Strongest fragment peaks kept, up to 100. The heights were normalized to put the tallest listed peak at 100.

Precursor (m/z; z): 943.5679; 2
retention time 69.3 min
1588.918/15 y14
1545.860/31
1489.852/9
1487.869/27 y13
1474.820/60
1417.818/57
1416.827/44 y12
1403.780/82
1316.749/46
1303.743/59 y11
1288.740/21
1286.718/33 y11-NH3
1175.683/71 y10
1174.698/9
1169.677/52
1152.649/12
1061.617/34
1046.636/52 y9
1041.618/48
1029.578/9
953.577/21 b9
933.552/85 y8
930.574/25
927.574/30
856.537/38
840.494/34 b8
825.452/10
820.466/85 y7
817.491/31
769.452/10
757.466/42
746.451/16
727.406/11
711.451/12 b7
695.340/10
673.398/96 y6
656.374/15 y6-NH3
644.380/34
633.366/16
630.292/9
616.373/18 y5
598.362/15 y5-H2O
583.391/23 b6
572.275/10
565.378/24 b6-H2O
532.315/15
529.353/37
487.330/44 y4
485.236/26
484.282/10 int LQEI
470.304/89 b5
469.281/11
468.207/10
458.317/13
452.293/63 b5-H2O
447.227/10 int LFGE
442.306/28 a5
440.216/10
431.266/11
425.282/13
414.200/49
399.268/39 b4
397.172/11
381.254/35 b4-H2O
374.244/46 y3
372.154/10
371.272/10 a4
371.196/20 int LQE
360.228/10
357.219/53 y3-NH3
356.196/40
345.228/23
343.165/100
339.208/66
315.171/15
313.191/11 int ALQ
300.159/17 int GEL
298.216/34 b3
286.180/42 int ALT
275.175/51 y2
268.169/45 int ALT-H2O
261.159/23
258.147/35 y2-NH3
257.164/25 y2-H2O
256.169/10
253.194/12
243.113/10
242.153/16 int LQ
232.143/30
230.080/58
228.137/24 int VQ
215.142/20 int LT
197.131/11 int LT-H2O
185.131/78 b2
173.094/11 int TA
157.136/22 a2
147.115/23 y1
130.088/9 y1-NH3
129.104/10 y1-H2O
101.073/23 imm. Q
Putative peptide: LALTALQEILFGELVQK, probability 99%
Modified residues: none
Elemental formula: C88H148N20O25
Error: +15.3 ppm
Measured neutral mass: 1885.121 Da
Looks chimeric with: NDLAASFQNAVIDALLGR, 2+, precursor 944.51. Ions: 230.08 [b2] | 232.14 [y2] | 343.17 [b3] | 345.23 [y3] | 414.20 [b4] | 458.32 [y4] | 529.35 [y5] | 572.28 [b6] | 644.38 [y6] | 757.47 [y7] | 856.54 [y8] | 927.57 [y9] | 1041.62 [y10] | 1169.68 [y11] | 1316.75 [y12] | 1403.78 [y13] | 1474.82 [y14] | 1545.86 [y15]

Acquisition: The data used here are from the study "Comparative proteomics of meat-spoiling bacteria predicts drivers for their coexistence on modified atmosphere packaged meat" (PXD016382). Experimental condition: material: bacterial cells; medium: meat simulation medium; time: exponential growth phase. Cleaved with trypsin. Mass spectrometer Q Exactive HF-X, fragmentation HCD.